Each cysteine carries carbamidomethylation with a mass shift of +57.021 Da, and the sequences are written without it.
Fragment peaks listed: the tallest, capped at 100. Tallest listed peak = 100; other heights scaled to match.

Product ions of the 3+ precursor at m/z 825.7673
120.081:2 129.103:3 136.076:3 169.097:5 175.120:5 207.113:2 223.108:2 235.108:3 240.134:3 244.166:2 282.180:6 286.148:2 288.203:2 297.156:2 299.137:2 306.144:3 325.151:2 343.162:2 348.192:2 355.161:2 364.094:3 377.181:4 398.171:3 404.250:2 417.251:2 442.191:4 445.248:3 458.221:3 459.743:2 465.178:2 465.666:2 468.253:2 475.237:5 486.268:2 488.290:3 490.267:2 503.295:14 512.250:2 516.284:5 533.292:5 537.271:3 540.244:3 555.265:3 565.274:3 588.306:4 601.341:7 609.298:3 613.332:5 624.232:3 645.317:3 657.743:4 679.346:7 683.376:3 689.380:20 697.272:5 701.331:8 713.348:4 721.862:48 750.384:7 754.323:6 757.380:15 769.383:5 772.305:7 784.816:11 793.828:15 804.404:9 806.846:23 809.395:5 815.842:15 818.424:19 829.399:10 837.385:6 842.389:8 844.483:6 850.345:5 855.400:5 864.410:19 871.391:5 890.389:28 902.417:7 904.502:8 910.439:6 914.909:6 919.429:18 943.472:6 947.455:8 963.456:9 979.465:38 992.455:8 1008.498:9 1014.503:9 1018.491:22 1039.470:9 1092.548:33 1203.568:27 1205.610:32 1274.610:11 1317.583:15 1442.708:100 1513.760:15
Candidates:
1. LVPALYAYAAPAAGQVDDGVEKEK: 0.90
Modified residues: none
Elemental formula: C112H175N27O36
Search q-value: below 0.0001
Fragment ions: 129.103 y1-H2O | 136.076 imm. Y | 240.134 internal AAP | 282.180 internal PAL | 297.156 internal PAAG | 306.144 internal AYA | 343.162 internal QVD | 348.192 internal ALY | 377.181 internal AYAA | 398.171 internal YAY | 404.250 y3 | 516.284 internal PALYA | 533.292 y4 | 565.274 y10-NH3++ | 679.346 internal PALYAY | 689.380 y6 | 713.348 y14-NH3++ | 721.862 y14++ | 757.380 y15++ | 804.404 y7 | 902.417 y8-NH3 | 919.429 y8 | 1018.491 y9 | 1203.568 y11 | 1274.610 y12 | 1442.708 y14 | 1513.760 y15

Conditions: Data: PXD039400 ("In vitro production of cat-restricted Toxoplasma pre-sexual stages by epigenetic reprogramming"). The study's record names Homo sapiens and Toxoplasma gondii RH. Sample details: strain: RH AP2XII-1 mAID / AP2XI-2 mAID; material: infected human foreskin fibroblast cells; genotype: AP2XII-1 and AP2XI-2 conditional double knockdown (auxin-inducible degron); treatment: indole-3-acetic acid (AP2 depletion); time: 48 h; medium: DMEM with 10% fetal bovine serum. Protein digestion was performed with trypsin. Spectra were acquired on Q Exactive HF.